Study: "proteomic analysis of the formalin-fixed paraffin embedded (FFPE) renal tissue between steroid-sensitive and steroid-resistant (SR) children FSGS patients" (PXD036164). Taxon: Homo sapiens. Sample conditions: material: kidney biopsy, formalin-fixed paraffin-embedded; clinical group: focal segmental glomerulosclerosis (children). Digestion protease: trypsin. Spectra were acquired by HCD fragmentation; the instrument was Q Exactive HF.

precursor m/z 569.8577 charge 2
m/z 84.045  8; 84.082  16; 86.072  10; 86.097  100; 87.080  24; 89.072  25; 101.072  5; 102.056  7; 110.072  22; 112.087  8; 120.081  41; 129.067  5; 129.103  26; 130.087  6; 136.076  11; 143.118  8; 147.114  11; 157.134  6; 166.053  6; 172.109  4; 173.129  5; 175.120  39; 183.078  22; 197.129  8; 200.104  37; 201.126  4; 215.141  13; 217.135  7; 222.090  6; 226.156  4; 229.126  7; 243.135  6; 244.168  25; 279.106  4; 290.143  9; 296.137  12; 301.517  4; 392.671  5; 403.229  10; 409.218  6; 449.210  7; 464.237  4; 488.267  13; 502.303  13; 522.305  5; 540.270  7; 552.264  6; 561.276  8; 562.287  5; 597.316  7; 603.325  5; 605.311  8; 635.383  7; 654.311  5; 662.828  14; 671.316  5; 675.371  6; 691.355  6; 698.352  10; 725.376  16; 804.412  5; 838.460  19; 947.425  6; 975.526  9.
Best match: TH(cam)ILLFLPK
P(correct): 0.65
Alternative assignments: (cam)-THILLFLPK (prob. 0.10); something unlisted (prob. 0.25)
Observed mass: 1137.701 Da
Annotated peaks, assuming the first: {"84.082": "immonium K-17", "86.097": "immonium L/I", "110.072": "immonium H", "120.081": "immonium F", "129.103": "y1-18", "130.087": "y1-17", "147.114": "y1", "226.156": "y2-18", "244.168": "y2", "296.137": "b2", "409.218": "b3", "522.305": "b4", "635.383": "b5"}